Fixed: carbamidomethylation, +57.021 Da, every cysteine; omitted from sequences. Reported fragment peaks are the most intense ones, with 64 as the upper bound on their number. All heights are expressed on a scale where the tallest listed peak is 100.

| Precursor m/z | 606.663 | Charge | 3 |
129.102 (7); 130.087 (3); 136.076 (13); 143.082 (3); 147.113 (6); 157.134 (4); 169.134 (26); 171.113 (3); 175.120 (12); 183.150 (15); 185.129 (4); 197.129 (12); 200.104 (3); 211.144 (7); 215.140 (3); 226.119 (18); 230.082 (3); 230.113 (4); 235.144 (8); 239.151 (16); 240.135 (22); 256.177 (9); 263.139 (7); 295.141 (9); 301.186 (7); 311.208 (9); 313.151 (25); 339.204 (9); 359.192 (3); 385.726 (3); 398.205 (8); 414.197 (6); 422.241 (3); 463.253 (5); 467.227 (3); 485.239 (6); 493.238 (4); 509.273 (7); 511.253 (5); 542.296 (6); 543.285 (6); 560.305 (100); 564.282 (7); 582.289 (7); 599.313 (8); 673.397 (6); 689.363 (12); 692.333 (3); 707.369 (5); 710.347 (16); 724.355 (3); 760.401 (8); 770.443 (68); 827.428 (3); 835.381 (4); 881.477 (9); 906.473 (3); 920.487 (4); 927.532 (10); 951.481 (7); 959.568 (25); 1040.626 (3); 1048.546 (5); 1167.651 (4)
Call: AAPVPQSPTAQPLPSQTK
Assignment confidence: almost certain, 99%
Modified residues: none
Cleavages seen: 10 of 17
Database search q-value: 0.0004
From protein: Septin-type G domain-containing protein (SMACR_00919, A0A8S8ZRU6)
Location: 14-31
Taxon: Sordaria macrospora
Explained peaks: 129.102: y1-H2O; 130.087: y1-NH3; 143.082: b2; 147.113: y1; 169.134: int PV-CO; 183.150: int PL-CO; 197.129: int PV; 200.104: int AQ; 211.144: int PL; 226.119: int PQ; 230.113: int QT; 240.135: b3; 295.141: int PQS-H2O; 311.208: a4; 313.151: int PQS; 339.204: b4; 359.192: y3-NH3; 385.726: y7(2+); 398.205: int PTAQ; 414.197: int QSPT; 422.241: int PVPQ; 463.253: y4; 509.273: int PVPQS; 511.253: int PQSPT; 542.296: y5-H2O; 543.285: y5-NH3; 560.305: y5; 582.289: int PQSPTA; 673.397: y6; 770.443: y7; 881.477: y8-NH3; 920.487: b10; 1048.546: b11; 1167.651: y11

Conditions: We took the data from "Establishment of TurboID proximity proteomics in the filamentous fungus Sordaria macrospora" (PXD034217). Origin (species): Sordaria macrospora. Recorded for this sample: material: mycelium; medium: Sordaria Westergaard's medium with 50 nM biotin and 40 mg/L arginine; time: 4 days growth; treatment: biotin boost 10 µM, 30 min; extract: biotin affinity purification (Strep-Tactin). The proteins had been digested by trypsin. MS/MS acquired on Q Exactive HF. Note that fragments of known charge are reported as if singly charged.